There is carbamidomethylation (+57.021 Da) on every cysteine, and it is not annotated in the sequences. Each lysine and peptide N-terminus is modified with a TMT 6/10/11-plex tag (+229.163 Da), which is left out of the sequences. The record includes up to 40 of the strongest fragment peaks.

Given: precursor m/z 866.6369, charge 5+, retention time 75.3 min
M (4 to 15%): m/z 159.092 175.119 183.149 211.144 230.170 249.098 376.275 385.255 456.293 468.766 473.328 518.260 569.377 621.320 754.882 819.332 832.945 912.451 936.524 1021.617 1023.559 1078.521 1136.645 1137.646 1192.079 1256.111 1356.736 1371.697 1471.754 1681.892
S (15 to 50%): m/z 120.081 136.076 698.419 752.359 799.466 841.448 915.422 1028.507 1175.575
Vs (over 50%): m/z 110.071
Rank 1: NYNMYIFPVHWQFGQLDQHPIDGYLSHTELAPLR
ID confidence: very high
Lower-ranked matches: nothing close
Molecular formula: C199[13C]4H291N50[15N]O53S; Explained intensity: 90%; Bonds covered: 21 of 33; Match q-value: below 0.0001; Precursor neutral mass: 4328.148 Da; Residues the ladder does not order: N1-N3, P8-V9, W11-D17, P20-I21, G23-Y24, P32-L33
Explained peaks:
- 175.119: y1
- 385.255: y3
- 456.293: y4
- 569.377: y5
- 698.419: y6
- 799.466: y7
- 936.524: y8
- 468.766: y8^2
- 1023.559: y9
- 1136.645: y10
- 1356.736: y12
- 1471.754: y13
- 1681.892: y15
- 841.448: y15^2
- 621.320: b3
- 752.359: b4
- 915.422: b5
- 1028.507: b6
- 1175.575: b7
- 1371.697: b9
- 754.882: b10^2
- 1192.079: b17^2
- 1256.111: b18^2
- 183.149: PI-CO internal
- 211.144: PI internal
- 110.071: H immonium
- 120.081: F immonium
- 136.076: Y immonium
- 159.092: W immonium
- 230.170: whole tag
- 1137.646: y10+i

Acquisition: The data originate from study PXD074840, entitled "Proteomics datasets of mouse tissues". The sample analysed here came from Mus musculus. Experimental condition: strain: C57BL/6N; sex: male and female mixed in TMT set. Digested with trypsin. The spectra come from Orbitrap Exploris 240, and fragmentation was by HCD.